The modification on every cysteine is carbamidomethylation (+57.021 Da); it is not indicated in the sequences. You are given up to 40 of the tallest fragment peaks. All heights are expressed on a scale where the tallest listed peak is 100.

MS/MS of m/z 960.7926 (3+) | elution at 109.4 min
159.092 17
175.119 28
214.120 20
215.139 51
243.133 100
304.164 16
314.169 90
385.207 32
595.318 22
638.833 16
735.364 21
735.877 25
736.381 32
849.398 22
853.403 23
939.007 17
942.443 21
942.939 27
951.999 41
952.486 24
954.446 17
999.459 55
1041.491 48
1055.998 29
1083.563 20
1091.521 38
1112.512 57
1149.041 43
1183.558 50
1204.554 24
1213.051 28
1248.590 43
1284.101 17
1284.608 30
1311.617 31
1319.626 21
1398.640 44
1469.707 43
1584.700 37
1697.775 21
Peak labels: y1 = 175.119; y2 = 304.164; y4 = 595.318; y6 = 853.403; y7 = 954.446; y8 = 1041.491; y9 = 1112.512; y11 = 1311.617; y12 = 1398.640; y13 = 1469.707; y14 = 1584.700; y15 = 1697.775; y15++ = 849.398; y16++ = 942.443; y17++ = 999.459; y18++ = 1055.998; y19++ = 1091.521; y20++ = 1149.041; y21++ = 1213.051; y22++ = 1248.590; y23++ = 1284.101; y24++ = 1319.626; b2 = 243.133; b3 = 314.169; b4 = 385.207; b11 = 1183.558; y21-NH3++ = 1204.554; a2 = 215.139; int(AAA) = 214.120; W immonium = 159.092; y16++ isotope = 942.939; y23++ isotope = 1284.608
First choice: LEAAAQDAINWLDASQAASTEEYKER
Estimated confidence: secure, 99%
PTMs: none
Molecular formula: C123H190N34O46
Calculated mass: 2879.3573 Da
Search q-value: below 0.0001
Order not shown by the fragments: L1-E2, Q16-A17, Y23-K24

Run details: Protein digestion was performed with trypsin. Fragmentation = HCD.